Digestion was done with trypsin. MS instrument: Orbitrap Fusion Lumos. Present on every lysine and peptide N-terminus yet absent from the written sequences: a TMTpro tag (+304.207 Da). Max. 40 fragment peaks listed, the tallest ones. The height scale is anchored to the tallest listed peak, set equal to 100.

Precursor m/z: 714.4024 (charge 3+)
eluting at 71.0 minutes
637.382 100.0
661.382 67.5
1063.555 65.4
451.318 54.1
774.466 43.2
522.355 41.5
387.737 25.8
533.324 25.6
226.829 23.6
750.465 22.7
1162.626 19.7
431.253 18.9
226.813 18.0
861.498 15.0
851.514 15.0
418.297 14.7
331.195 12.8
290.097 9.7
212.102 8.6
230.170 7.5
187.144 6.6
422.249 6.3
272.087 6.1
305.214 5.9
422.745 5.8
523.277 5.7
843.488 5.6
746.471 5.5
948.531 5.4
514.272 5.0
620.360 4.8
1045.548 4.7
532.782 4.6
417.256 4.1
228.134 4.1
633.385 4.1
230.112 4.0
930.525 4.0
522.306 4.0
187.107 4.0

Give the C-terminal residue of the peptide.
Lysine [K].

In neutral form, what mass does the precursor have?
Subtract 1.00728 from the m/z and multiply the result by 3: 2140.185 Da.

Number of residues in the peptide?
It contains 14 residues.

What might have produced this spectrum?
1. IDQLSSDVQTLN(deam)AK	firm

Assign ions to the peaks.
y1: 451.318
y2: 522.355
y3: 637.382
y4: 750.465
y5: 851.514
b1: 418.297
b2: 533.324
b3: 661.382
b4: 774.466
b5: 861.498
b6: 948.531
b7: 1063.555
b8: 1162.626
y3-NH3: 620.360
y5-H2O++: 417.256
b5-H2O: 843.488
b6-H2O: 930.525
b7-H2O: 1045.548
a3: 633.385
a4: 746.471
int(QT-H2O): 212.102
int(VQ): 228.134
int(QT): 230.112
int(SSD-H2O): 272.087
int(SSD): 290.097
tag ion: 305.214

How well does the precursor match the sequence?
theoretical_mz=714.4030; error=-0.9 ppm.

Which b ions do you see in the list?
b1, b2, b3, b4, b5, b6, b7 and b8.

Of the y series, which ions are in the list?
y1, y2, y3, y4 and y5.